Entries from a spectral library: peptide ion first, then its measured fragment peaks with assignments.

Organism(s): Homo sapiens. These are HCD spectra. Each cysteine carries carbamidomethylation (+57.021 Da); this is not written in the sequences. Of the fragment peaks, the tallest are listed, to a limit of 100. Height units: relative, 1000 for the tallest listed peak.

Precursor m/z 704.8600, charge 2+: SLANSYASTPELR
(120.0816, 14), (136.0766, 62) = imm. Y, (141.0669, 24), (158.0933, 28) = y1-NH3, (169.0619, 24), (171.0774, 11), (173.1297, 595) = a2, (175.1202, 102) = y1, (185.1299, 14) = internal-LA, (186.0890, 92) = internal-AN
(201.1248, 542) = b2, (202.0835, 70) = internal-NS, (207.1142, 110) = internal-YA-CO, (223.1096, 29) = internal-SY-CO, (227.1040, 12) = internal-PE, (227.1395, 21), (235.1096, 74) = internal-YA, (242.1149, 27), (251.1033, 13) = internal-SY, (254.1521, 40) = b3-H2O
(255.1109, 63) = internal-ANS-H2O, (256.0933, 12), (272.1623, 163) = b3, (273.1212, 97) = internal-ANS, (288.2048, 197) = y2, (291.1728, 12), (299.1732, 22) = internal-LAN, (304.1320, 47) = internal-SYA-H2O, (320.1268, 26), (322.1417, 41) = internal-SYA
(341.1851, 62), (347.1386, 29) = internal-NSY-H2O, (365.1482, 42) = internal-NSY, (369.1792, 12) = b4-NH3, (373.1532, 24), (386.2060, 62) = b4, (387.1665, 12), (391.1636, 78), (405.1802, 32), (410.2058, 14)
(418.1758, 33), (419.1601, 39), (428.2153, 35), (436.1870, 13) = internal-ANSY, (437.2166, 37), (438.2027, 81), (455.2291, 61) = b5-H2O, (456.2134, 46) = b5-NH3, (458.2072, 29), (473.2390, 87) = b5
(476.2162, 12), (488.1803, 12), (489.2126, 12), (497.2780, 64) = y4-NH3, (503.2533, 50) = y9-H2O++, (504.2486, 42), (514.3026, 455) = y4, (527.2275, 14), (545.2393, 15), (545.3087, 129)
(560.2771, 27) = y10-H2O++, (560.7773, 29) = y10-H2O++ iso1, (571.3207, 13), (573.2687, 46), (587.2858, 12), (591.2862, 31), (595.7979, 13) = y11-H2O++, (596.2999, 34), (600.2866, 12), (601.2692, 52)
(615.3506, 217) = y5, (616.2723, 24), (618.2919, 37) = b6-H2O, (619.2766, 32) = b6-NH3, (646.3571, 164), (666.3615, 45), (672.3054, 12), (689.3277, 28) = b7-H2O, (690.3188, 28) = b7-NH3, (695.8520, 14) = precursor-H2O++
(696.3548, 25) = precursor-NH3++, (702.3829, 685) = y6, (755.4075, 33) = y7-H2O, (759.4412, 161), (773.4205, 1000) = y7, (830.4780, 105), (899.4993, 12), (917.5121, 268), (936.4860, 521) = y8, (988.5515, 100)
(1005.5071, 31) = y9-H2O, (1023.5178, 420) = y9, (1089.6016, 46), (1119.5486, 44) = y10-H2O, (1120.5396, 73) = y10-NH3, (1137.5625, 303) = y10, (1140.6005, 13), (1176.6224, 59), (1191.5759, 102) = y11-NH3, (1208.5979, 211) = y11
Match probability: 0.99